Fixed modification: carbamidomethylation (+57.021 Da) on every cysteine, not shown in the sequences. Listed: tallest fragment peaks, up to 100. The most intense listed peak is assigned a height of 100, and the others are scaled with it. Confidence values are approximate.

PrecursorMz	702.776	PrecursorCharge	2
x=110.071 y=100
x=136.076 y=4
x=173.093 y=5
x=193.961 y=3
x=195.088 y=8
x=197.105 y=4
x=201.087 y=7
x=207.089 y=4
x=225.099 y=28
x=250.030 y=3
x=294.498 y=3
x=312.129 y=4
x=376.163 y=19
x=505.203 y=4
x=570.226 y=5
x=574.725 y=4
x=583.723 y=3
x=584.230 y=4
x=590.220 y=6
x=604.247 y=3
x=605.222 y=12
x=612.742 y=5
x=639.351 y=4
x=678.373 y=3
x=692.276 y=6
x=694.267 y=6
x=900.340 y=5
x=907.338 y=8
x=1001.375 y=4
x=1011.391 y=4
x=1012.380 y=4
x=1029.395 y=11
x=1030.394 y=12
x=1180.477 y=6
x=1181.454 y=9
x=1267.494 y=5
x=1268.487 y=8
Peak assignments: 376.163: y3 +HGY, 505.203: y4 +E, 907.338: y8, 1180.477: y10 +SW, 1267.494: y11 +S, 225.099: b2 +HS, 312.129: b3 +S, 900.340: b8, 1029.395: b9 +E, 583.723: b10(2+) +H, 207.089: b2-H2O, 1011.391: b9-H2O, 574.725: b10-H2O(2+), 197.105: a2, 694.267: precursor-NH3(2+), 195.088: int HG, 110.071: H immonium, 136.076: Y immonium, 584.230: b10(2+) 13C, 1030.394: b9 13C
Top hit: HSSWSEGEEHGY 0.99
Modified residues: none
Formula: C60H77N17O23
Theoretical neutral mass: 1403.5378 Da
Intensity explained: 73%
Cleavages seen: 7 of 11
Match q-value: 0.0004
Protein: Filaggrin-2 (FLG2, Q5D862)
Specificity: one end was not made by the enzyme
Order not shown by the fragments: S5-E8, G11-Y12

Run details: The sample under study is from Homo sapiens. Conditions of this sample: material: laser-microdissected kidney biopsy tissue (FFPE); clinical group: idiopathic nephrotic syndrome. Cleaved with trypsin. Instrument and fragmentation method: Orbitrap Exploris 480, HCD.